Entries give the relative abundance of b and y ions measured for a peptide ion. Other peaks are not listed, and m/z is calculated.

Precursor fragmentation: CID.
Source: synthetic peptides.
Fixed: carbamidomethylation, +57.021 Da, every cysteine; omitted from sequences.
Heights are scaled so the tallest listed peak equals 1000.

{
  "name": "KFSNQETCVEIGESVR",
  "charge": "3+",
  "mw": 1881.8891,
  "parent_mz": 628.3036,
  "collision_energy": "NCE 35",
  "mz": [274.187,330.687,361.219,395.209,418.201,444.743,477.246,490.262,498.216,524.758,547.283,575.282,605.304,612.272,639.803,660.367,668.814,697.324,703.833,734.347,760.854,761.846,789.410,805.362,835.394,854.896,877.904,888.479,995.425,1048.509,1094.494,1223.536],
  "RelativeIntensity": [40,60,110,30,20,50,20,230,60,40,1000,60,70,510,10,490,850,260,20,40,20,100,310,150,30,40,20,70,70,20,60,70],
  "ann": ["y2","y6^2+","y3","y7^2+","b7^2+","y8^2+","b4","y4","b8^2+","y9^2+","y5","y10^2+","b5","b10^2+","y11^2+","y6","b11^2+","b12^2+","y12^2+","b6","y13^2+","b13^2+","y7","b14^2+","b7","b15^2+","y15^2+","y8","b8","y9","b9","b10"]
}

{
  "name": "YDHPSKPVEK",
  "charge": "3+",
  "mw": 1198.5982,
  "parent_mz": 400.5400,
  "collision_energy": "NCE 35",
  "mz": [147.113,236.642,276.155,279.098,300.624,344.205,364.672,375.224,392.732,416.156,461.261,462.732,472.277,513.209,518.775,527.254,600.241,687.404,728.336,784.456],
  "RelativeIntensity": [122,512,49,293,49,73,268,49,780,268,1000,73,488,122,708,268,98,49,98,73],
  "ann": ["y1","y4^2+","y2","b2","b5^2+","y6^2+","b6^2+","y3","y7^2+","b3","y8^2+","b8^2+","y4","b4","y9^2+","b9^2+","b5","y6","b6","y7"]
}

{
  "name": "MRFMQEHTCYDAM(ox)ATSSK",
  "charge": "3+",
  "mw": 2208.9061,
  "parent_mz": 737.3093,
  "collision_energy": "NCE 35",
  "mz": [288.149,320.652,321.177,422.225,480.713,493.262,531.236,566.258,611.252,625.755,640.297,692.783,694.316,711.334,750.297,758.806,785.815,822.835,823.359,826.361,859.333,888.355,894.852,945.375,960.418,961.890,989.424,1032.408,1149.455,1250.503],
  "RelativeIntensity": [133,67,200,133,467,133,600,200,333,133,67,400,667,1000,667,67,267,67,600,333,467,200,400,200,533,333,400,333,267,200],
  "ann": ["b2","y6^2+","y3","y4","b7^2+","y5","b8^2+","b4","b9^2+","y11^2+","y6","b10^2+","b5","y7","b11^2+","y13^2+","b12^2+","y14^2+","b6","y8","b13^2+","y15^2+","b14^2+","b15^2+","b7","y16^2+","y9","b17^2+","y10","y11"]
}

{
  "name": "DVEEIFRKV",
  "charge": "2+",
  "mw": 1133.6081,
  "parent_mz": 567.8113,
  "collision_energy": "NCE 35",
  "mz": [215.103,246.181,331.721,344.145,396.242,402.282,445.224,460.764,473.188,510.298,549.351,586.272,662.435,733.340,791.477,889.441,920.520,1017.536],
  "RelativeIntensity": [270,90,40,170,140,420,50,920,470,920,1000,100,780,30,760,300,630,60],
  "ann": ["b2","y2","y5^2+","b3","y6^2+","y3","b7^2+","y7^2+","b4","y8^2+","y4","b5","y5","b6","y6","b7","y7","b8"]
}

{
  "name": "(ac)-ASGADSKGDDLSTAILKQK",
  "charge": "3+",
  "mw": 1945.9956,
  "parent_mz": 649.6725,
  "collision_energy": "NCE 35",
  "mz": [201.087,258.108,275.171,315.221,329.146,350.739,401.263,403.266,416.178,444.779,473.691,501.321,516.350,530.233,531.205,558.835,573.749,616.348,624.273,629.434,659.299,659.792,700.472,708.906,716.321,752.422,772.876,801.519,809.936,831.348,836.923,845.455,873.965,888.551,900.952,917.481,946.375,1001.635,1059.459,1146.491,1231.689,1288.711,1318.576],
  "RelativeIntensity": [23,273,136,68,136,91,159,227,23,273,136,659,568,227,114,273,136,205,45,841,45,45,546,227,136,591,68,637,705,159,159,296,614,364,341,477,1000,45,136,45,23,23,45],
  "ann": ["b2","b3","y2","y5^2+","b4","y6^2+","y7^2+","y3","b9^2+","y8^2+","b10^2+","y9^2+","y4","b11^2+","b6","y10^2+","b12^2+","y11^2+","b13^2+","y5","b7","b14^2+","y6","y13^2+","b8","y14^2+","b16^2+","y7","y15^2+","b9","b17^2+","y16^2+","y17^2+","y8","b18^2+","y18^2+","b10","y9","b11","b12","y11","y12","b14"]
}

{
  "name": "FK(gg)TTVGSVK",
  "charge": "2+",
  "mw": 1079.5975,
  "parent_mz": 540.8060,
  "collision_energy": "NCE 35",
  "mz": [246.181,333.213,390.214,467.272,489.303,491.261,590.351,592.309,691.377,748.399,835.431,933.536,934.499],
  "RelativeIntensity": [30,40,390,150,60,80,140,10,1000,20,30,40,80],
  "ann": ["y2","y3","b2","y8^2+","y5","b3","y6","b4","b5","b6","b7","y8","b8"]
}

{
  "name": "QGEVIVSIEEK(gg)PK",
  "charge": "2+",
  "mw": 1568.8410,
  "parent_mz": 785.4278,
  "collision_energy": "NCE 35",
  "mz": [244.166,315.130,414.198,429.240,472.756,486.303,522.290,527.282,578.832,615.346,626.351,628.366,663.849,692.888,712.375,713.383,721.398,744.389,826.467,857.473,944.505,955.509,1043.573,1084.552,1156.657,1255.726,1326.690,1384.768,1423.743],
  "RelativeIntensity": [190,80,80,30,50,220,60,90,50,180,320,100,70,80,50,50,110,470,50,250,1000,50,730,100,300,80,310,20,10],
  "ann": ["y2","b3","b4","y6^2+","y7^2+","y3","y8^2+","b5","y9^2+","y4","b6","y10^2+","b11^2+","y11^2+","b12^2+","b7","y12^2+","y5","b8","y6","y7","b9","y8","b10","y9","y10","b11","y11","b12"]
}

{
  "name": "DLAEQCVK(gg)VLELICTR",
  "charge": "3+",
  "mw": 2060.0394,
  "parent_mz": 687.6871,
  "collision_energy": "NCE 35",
  "mz": [229.118,275.144,276.167,300.155,331.686,396.208,429.198,436.197,452.750,502.284,529.750,549.281,557.257,579.285,623.353,635.827,662.365,672.887,700.348,717.287,752.902,756.890,791.408,813.432,816.356,881.453,893.447,904.492,916.971,943.971,973.514,1003.560,1058.494,1157.562,1245.698,1270.646,1399.689],
  "RelativeIntensity": [100,20,90,90,20,30,150,700,100,150,120,1000,210,330,220,270,600,160,270,110,160,590,600,530,420,360,180,290,610,140,30,280,110,110,10,30,20],
  "ann": ["b2","y4^2+","y2","b3","y5^2+","y6^2+","b4","y3","y7^2+","y8^2+","b8^2+","y4","b5","b9^2+","y9^2+","b10^2+","y5","y10^2+","b11^2+","b6","y11^2+","b12^2+","y6","b13^2+","b7","y13^2+","b14^2+","y7","y14^2+","b15^2+","y15^2+","y8","b8","b9","y9","b10","b11"]
}

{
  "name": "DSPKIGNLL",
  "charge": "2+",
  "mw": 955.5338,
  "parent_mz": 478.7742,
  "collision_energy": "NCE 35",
  "mz": [203.066,245.186,359.229,377.745,413.227,416.250,421.261,428.214,529.334,541.298,598.320,657.429,712.362,754.482,825.446],
  "RelativeIntensity": [110,50,10,1000,150,40,20,20,60,40,10,30,90,320,160],
  "ann": ["b2","y2","y3","y7^2+","b8^2+","y4","y8^2+","b4","y5","b5","b6","y6","b7","y7","b8"]
}

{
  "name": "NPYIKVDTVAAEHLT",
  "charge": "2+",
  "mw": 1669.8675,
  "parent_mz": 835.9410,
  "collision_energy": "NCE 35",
  "mz": [370.208,375.166,488.250,499.251,570.288,586.819,592.320,616.345,641.325,648.862,651.340,715.414,719.870,730.393,740.394,776.412,778.920,841.441,931.488,956.468,1030.557,1055.537,1101.594,1172.631,1183.632,1296.716,1301.674,1459.779],
  "RelativeIntensity": [70,160,130,30,80,10,30,40,150,50,30,120,870,140,50,1000,160,50,20,180,120,260,80,80,310,180,240,20],
  "ann": ["y3","b3","b4","y4","y5","b11^2+","y11^2+","b5","y6","y12^2+","b12^2+","b6","b13^2+","y13^2+","y7","b14^2+","y14^2+","y8","b8","y9","b9","y10","b10","b11","y11","y12","b12","y13"]
}